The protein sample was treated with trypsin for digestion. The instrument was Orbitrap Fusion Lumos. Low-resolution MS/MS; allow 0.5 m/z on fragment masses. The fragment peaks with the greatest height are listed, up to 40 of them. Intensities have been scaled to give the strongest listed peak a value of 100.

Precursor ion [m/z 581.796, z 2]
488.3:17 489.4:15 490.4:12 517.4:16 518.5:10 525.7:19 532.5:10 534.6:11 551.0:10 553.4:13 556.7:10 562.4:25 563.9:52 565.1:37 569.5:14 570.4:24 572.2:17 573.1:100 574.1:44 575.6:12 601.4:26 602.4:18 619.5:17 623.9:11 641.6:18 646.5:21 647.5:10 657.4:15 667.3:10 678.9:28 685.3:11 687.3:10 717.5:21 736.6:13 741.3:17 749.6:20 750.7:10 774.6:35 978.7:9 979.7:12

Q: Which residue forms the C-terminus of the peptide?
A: Residue: arginine (R).

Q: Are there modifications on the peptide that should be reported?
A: None to report.

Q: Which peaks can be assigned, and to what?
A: 488.3 -> y4; 646.5 -> y6 +GT; 717.5 -> y7 +A; 774.6 -> y8 +G; 978.7 -> y10 +GF; 517.4 -> b6; 657.4 -> b8-H2O; 573.1 -> p-H2O^2; 647.5 -> y6 13C

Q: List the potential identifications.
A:
* IAGFGAGTPTDR (almost certain, 99%)

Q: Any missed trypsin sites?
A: No.

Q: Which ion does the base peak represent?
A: m/z 573.1 is identified as p-H2O^2, representing the whole peptide after loss of water.